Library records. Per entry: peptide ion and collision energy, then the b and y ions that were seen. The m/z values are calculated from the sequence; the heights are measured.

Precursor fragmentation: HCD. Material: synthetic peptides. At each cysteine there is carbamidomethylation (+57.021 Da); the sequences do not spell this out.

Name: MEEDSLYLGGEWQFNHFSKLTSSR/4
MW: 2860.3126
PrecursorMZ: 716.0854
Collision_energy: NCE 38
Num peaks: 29
175.119 429 y1+
261.090 794 b2+
262.151 152 y2+
349.183 365 y3+
390.133 227 b3+
450.231 810 y4+
463.259 38 y8++
505.160 179 b4+
531.788 315 y9++
563.315 657 y5+
588.810 98 y10++
592.192 114 b5+
662.344 317 y11++
691.410 322 y6+
705.276 209 b6+
726.373 163 y12++
778.442 902 y7+
819.413 310 y13++
868.339 74 b7+
883.934 42 y14++
912.445 170 y15++
925.510 999 y8+
940.956 541 y16++
997.498 199 y17++
1062.569 568 y9+
1079.029 61 y18++
1176.612 541 y10+
1323.680 446 y11+
1451.739 133 y12+

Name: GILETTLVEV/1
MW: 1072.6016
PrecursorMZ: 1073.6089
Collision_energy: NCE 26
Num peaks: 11
247.129 56 y2+
284.197 96 b3+
346.197 57 y3+
413.239 201 b4+
514.287 231 b5+
560.329 75 y5+
615.335 743 b6+
661.377 70 y6+
728.419 905 b7+
827.487 999 b8+
956.530 448 b9+

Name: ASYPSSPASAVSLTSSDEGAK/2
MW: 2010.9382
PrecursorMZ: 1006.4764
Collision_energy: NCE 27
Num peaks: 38
147.113 16 y1+
159.076 6 b2+
218.150 6 y2+
275.171 40 y3+
322.140 27 b3+
404.214 49 y4+
419.193 28 b4+
506.225 12 b5+
519.241 23 y5+
593.257 66 b6+
606.273 35 y6+
690.309 7 b7+
693.305 100 y7+
710.352 112 y15++
753.868 50 y16++
761.346 21 b8+
794.353 153 y8+
797.384 4 y17++
845.910 999 y18++
848.378 19 b9+
907.437 71 y9+
919.416 18 b10+
927.442 261 y19++
970.958 2 y20++
994.469 284 y10+
1018.484 25 b11+
1093.537 145 y11+
1105.516 5 b12+
1164.574 95 y12+
1218.600 4 b13+
1251.606 106 y13+
1319.648 3 b14+
1322.643 36 y14+
1419.696 460 y15+
1506.728 62 y16+
1593.760 49 y17+
1690.813 92 y18+
1865.840 3 b20+

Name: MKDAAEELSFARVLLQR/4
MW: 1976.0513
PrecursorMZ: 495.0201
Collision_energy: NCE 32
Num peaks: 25
175.119 72 y1+
260.143 13 b2+
303.178 11 y2+
323.647 15 b6++
334.878 8 y8+++
363.889 7 y9+++
375.170 17 b3+
388.168 19 b7++
392.761 11 y6++
416.262 36 y3+
428.280 114 y7++
446.207 18 b4+
501.814 260 y8++
517.244 37 b5+
529.346 26 y4+
545.330 999 y9++
601.872 420 y10++
616.011 30 y16+++
628.414 24 y5+
646.286 57 b6+
666.393 217 y11++
730.915 44 y12++
766.433 8 y13++
775.329 102 b7+
859.465 16 y15++

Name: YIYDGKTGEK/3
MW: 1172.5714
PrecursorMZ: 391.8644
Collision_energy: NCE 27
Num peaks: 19
147.113 126 y1+
217.616 7 y4++
276.155 11 y2+
277.155 169 b2+
281.663 15 y5++
310.174 234 y6++
333.177 63 y3+
367.688 150 y7++
434.225 224 y4+
440.218 134 b3+
449.219 999 y8++
449.719 354 b8++
505.761 288 y9++
555.245 17 b4+
562.320 32 y5+
619.341 430 y6+
734.368 670 y7+
897.431 195 y8+
898.430 75 b8+